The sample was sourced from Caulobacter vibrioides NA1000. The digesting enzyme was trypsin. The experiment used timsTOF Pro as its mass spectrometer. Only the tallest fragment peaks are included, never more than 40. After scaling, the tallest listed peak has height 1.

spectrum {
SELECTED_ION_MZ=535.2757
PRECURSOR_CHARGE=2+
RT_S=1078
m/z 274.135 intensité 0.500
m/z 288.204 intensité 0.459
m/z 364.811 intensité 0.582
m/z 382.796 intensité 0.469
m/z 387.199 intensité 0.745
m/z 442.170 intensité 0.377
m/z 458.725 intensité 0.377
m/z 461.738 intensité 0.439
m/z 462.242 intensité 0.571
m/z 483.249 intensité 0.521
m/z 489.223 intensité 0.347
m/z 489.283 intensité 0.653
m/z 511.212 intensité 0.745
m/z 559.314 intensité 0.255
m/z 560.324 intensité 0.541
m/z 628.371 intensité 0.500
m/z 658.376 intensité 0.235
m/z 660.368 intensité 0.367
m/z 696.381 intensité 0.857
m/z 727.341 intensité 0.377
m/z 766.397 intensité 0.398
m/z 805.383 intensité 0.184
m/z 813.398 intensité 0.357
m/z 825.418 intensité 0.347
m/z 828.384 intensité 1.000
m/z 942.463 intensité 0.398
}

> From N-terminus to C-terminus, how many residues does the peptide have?
Number of residues: 9.

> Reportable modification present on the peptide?
No, nothing to report.

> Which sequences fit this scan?
FPEHAAEIR - 99%

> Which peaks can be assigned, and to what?
288.204 is y(2); 559.314 is y(5); 696.381 is y(6); 825.418 is y(7); 461.738 is y(8)^2

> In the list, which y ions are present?
y2, y5, y6, y7 and y8.

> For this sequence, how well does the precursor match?
Error +1.5 ppm vs. calculated m/z 535.2749.